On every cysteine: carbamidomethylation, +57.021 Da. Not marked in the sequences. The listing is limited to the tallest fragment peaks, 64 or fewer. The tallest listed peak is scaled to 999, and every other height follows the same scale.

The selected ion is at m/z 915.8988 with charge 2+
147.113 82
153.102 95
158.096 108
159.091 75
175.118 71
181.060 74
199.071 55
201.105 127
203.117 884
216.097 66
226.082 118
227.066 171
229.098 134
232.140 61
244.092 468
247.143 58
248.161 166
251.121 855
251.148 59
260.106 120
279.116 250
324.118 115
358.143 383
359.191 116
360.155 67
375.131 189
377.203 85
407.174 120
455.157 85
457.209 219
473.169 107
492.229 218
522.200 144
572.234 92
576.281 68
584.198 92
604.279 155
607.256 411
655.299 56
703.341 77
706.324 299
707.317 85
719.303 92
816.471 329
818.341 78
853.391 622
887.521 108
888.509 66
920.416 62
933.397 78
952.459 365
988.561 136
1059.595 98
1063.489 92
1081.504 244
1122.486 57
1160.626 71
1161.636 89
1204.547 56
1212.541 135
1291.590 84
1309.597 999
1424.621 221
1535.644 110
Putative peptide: FMQDPMEVFVDDETK (0.99)
Chemical formula: C80H119N17O28S2
Calculated monoisotopic mass: 1829.7852 Da
Share of listed intensity explained: 68%
Backbone bonds with an ion: 13 of 14
Protein match: ATP-dependent RNA helicase DDX39A (DDX39A, O00148)
Residues: 241-255
Observed mass: 1829.783 Da
Ions assigned: 147.113 y1, 201.105 int. PM-CO, 216.097 int. QD-CO, 229.098 int. PM, 244.092 int. QD, 247.143 int. VF, 248.161 y2, 251.121 a2, 260.106 int. MQ, 279.116 b2, 358.143 int. PME, 359.191 y3-H2O, 360.155 int. MEV, 375.131 int. MQD, 377.203 y3, 407.174 b3, 457.209 int. PMEV, 473.169 int. DPME, 492.229 y4, 522.200 b4, 604.279 int. PMEVF, 607.256 y5, 655.299 y11^2, 706.324 y6, 853.391 y7, 952.459 y8, 1063.489 y9-H2O, 1081.504 y9, 1212.541 y10, 1291.590 y11-H2O, 1309.597 y11, 1424.621 y12, 1535.644 y13-NH3

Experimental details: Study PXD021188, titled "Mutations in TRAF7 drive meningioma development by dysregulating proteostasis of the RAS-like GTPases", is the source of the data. Derived from Homo sapiens. The study asks how loss of the E3 ubiquitin ligase TRAF7, mutated in meningioma, rewires the proteome of primary meningeal cells. These shotgun proteome runs likely compare TRAF7 knockdown (shTRAF7) with GFP control knockdown (shGFP), in triplicate. Experimental condition: material: primary meningeal cells; extract: tryptic digest, total proteome. The protease here was trypsin. The peptides were measured on Q Exactive HF.